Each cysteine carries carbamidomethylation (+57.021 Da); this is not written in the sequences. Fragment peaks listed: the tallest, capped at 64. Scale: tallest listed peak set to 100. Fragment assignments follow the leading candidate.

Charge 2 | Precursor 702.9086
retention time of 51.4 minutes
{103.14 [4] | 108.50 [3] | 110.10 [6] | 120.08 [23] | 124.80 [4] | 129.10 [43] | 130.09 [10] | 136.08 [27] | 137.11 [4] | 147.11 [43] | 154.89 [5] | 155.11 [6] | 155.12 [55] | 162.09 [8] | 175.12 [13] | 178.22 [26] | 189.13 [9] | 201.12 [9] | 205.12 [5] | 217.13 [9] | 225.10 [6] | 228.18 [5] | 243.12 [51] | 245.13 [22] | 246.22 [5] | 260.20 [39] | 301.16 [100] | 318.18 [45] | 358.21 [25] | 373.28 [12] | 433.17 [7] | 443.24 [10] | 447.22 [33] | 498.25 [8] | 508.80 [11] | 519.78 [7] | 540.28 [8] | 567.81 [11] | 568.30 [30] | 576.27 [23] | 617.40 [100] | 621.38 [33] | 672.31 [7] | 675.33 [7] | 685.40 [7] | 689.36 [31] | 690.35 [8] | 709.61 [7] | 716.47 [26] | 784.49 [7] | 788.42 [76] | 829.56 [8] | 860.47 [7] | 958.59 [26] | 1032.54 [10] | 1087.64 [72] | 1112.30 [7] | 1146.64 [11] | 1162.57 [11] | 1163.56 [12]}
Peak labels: y5 (617.40), b2-NH3 (301.16), b6 (788.42), y9 (1087.64), b2 (318.18), y1-H2O (129.10), y1 (147.11), y2 (260.20), b3 (447.22), b5 (689.36), imm Y (136.08), y8 (958.59), y6 (716.47), internal-PFL (358.21), b4 (576.27), imm F (120.08), internal-PF (245.13), y3 (373.28), b8 (1032.54), b7++ (443.24), y1-NH3 (130.09), internal-PF-CO (217.13), y7 (829.56), a1 (162.09), b5 M+1 (690.35)
Possible sequences:
1. (+26.02)-YKEELVPFLLK [strong, 85%]
Mods: an acetaldehyde adduct on the N-terminus | Theoretical neutral mass: 1403.8064 Da | Error: -2.7 ppm | Bonds covered: 9 of 10 | Order not fixed by the main ion series: Y1-K2

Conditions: Synthetic tryptic peptides representing human proteins were made in pools of about 1,000 peptides and measured by LC-MS/MS. Runs differ by peptide pool and by fragmentation method (HCD, CID, ETD, EThCD), to build a spectral library for deep-learning spectrum prediction. The sample: run type: standard; material: synthetic tryptic peptide pool. Instrument and fragmentation method: Orbitrap Fusion ETD, HCD. Origin: chemical peptide synthesis.